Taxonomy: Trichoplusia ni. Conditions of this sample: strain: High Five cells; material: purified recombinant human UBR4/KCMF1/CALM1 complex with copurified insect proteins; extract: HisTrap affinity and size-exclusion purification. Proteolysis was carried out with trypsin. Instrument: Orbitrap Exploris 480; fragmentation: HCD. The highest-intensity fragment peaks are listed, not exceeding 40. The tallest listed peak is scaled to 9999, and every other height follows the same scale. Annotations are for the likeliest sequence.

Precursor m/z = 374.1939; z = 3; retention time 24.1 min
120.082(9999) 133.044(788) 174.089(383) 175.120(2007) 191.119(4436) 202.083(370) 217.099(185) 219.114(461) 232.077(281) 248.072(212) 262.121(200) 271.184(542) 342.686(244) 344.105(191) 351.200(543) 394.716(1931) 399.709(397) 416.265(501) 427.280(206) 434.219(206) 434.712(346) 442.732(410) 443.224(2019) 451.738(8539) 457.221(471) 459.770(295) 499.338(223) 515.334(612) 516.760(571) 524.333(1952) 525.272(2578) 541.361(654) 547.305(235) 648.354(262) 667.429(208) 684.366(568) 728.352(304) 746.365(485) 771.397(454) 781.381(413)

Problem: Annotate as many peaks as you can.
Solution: y1 +R = 175.120; y4 +PLR = 541.361; y4++ = 271.184; y5++ +C[+57.0215] = 351.200; y6++ +S = 394.716; y7++ +N = 451.738; y8++ +F = 525.272; b2 +AF = 219.114; y3-NH3 = 427.280; y4-NH3 = 524.333; y5-NH3 = 684.366; y5-NH3++ = 342.686; y6-NH3 = 771.397; y7-H2O++ = 442.732; y7-NH3++ = 443.224; y8-NH3++ = 516.760; a2 = 191.119; NS-CO internal = 174.089; NS internal = 202.083; SC[+57.0215] internal = 248.072; FN internal = 262.121; imm F = 120.082; imm C(cam) = 133.044

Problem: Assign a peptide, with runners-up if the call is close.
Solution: AFNSC[+57.0215]PLRR - 0.99

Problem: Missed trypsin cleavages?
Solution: Yes: after R8 (1 in all).